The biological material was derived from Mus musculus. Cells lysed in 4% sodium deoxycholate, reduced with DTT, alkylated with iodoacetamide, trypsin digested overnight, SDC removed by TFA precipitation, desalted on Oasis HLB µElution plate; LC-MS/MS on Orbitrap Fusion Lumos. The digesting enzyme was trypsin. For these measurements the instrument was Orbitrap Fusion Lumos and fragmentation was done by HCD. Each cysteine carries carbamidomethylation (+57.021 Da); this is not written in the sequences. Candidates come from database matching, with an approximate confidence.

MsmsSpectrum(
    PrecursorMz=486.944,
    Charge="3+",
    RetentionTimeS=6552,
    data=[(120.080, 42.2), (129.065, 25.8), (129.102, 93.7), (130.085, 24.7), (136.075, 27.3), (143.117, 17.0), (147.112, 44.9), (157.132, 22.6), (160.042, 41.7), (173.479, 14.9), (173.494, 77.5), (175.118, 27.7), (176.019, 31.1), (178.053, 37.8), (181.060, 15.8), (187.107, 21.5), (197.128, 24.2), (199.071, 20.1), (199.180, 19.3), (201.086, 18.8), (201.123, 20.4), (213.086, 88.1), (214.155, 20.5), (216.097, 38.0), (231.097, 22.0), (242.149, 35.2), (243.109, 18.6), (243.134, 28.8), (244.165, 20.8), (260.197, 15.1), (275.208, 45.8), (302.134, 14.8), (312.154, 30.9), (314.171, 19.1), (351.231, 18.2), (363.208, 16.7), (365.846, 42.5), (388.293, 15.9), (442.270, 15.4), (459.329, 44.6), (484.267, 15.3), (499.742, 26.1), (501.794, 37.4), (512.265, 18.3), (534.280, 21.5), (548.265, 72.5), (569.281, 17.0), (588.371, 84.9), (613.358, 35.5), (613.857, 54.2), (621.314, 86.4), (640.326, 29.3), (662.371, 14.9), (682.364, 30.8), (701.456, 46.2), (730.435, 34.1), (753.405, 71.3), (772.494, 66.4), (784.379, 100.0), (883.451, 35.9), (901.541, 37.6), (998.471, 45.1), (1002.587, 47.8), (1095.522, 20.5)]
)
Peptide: TNQLTEALEAIKK [0.99]
Modified residues: none | Monoisotopic mass: 1457.8090 Da | Share of listed intensity explained: 35% | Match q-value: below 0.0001 | Taxon: Mus musculus | Neutral mass: 1457.810 Da
Interpreted peaks:
129.102  y1-H2O
130.085  y1-NH3
147.112  y1
199.071  b2-NH3
216.097  b2
275.208  y2
302.134  internal TEA
314.171  internal EAL
351.231  y6^2
388.293  y3
442.270  y8-H2O^2
459.329  y4
501.794  y9^2
588.371  y5
613.358  y11-H2O^2
613.857  y11-NH3^2
701.456  y6
772.494  y7
901.541  y8
1002.587  y9
Probably mixed in: GFGHIGIAVPDVYSACKR, 4+, precursor 487.50. Ions: y1 175.118, b5 512.265, y4 534.280, b6 569.281, y5 621.314, b7 682.364, b8 753.405, y6 784.379, y7 883.451, y8 998.471, y9 1095.522